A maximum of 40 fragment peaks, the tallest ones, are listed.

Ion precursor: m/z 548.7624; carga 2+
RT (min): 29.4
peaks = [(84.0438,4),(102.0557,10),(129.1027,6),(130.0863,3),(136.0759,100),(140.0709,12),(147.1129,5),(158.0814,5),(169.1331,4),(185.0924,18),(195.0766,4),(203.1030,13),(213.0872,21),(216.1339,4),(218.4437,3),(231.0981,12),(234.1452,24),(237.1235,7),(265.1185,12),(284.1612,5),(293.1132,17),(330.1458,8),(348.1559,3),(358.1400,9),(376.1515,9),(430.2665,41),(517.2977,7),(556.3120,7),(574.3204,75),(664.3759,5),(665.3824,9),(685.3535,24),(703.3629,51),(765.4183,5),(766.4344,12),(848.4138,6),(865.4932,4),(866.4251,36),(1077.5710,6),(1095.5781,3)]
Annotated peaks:
- 147.1129: y1
- 234.1452: y2
- 430.2665: y4
- 517.2977: y5
- 574.3204: y6
- 703.3629: y7
- 866.4251: y8
- 231.0981: b2
- 129.1027: y1-H2O
- 130.0863: y1-NH3
- 216.1339: y2-H2O
- 556.3120: y6-H2O
- 685.3535: y7-H2O
- 848.4138: y8-H2O
- 213.0872: b2-H2O
- 376.1515: b3-H2O
- 102.0557: a1
- 203.1030: a2
- 185.0924: internal SP
- 237.1235: internal TY-CO
- 265.1185: internal TY
- 284.1612: internal SPV
- 293.1132: internal YE
- 84.0438: immonium E-H2O
- 136.0759: immonium Y
Assignment: ETYEGSPVSK 0.99
Mass error: +1.7 ppm
Explained intensity: 85%
Bonds covered: 7 of 9
From protein: Ribonucleoside-diphosphate reductase large subunit (RRM1, P23921)
Precursor neutral mass: 1095.510 Da
Residues the ladder does not order: E1-T2, P7-V8

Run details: Sample origin: Homo sapiens. Sample conditions: extract: MHC class I immunoprecipitated peptides. The peptides went into the measurement without being digested by a protease. Analysis was carried out on orbitrap.